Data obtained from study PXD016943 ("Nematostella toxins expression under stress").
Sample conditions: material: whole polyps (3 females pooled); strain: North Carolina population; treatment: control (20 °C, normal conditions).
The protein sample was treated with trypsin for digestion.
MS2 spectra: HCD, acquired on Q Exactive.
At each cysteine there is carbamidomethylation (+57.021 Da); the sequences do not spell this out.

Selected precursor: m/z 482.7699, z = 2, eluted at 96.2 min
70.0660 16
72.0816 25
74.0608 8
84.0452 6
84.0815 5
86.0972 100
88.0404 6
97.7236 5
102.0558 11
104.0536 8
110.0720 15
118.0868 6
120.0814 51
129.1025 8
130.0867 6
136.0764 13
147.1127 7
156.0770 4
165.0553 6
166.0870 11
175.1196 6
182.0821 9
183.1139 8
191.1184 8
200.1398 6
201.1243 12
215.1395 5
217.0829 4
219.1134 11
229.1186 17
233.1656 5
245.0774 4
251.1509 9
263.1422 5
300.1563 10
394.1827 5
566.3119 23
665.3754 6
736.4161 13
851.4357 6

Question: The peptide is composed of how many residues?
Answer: Residue count: 8.

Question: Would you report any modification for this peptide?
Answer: No.

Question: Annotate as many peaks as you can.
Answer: y(1) = 175.1196 | y(4) = 566.3119 | y(5) = 665.3754 | y(6) = 736.4161 | y(7) = 851.4357 | b(2) = 229.1186 | b(3) = 300.1563 | a(2) = 201.1243 | imm(P) = 70.0660 | imm(V) = 72.0816 | imm(L/I) = 86.0972 | imm(D) = 88.0404 | imm(F) = 120.0814

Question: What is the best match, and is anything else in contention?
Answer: LDAVFFPR
Confidence: 98%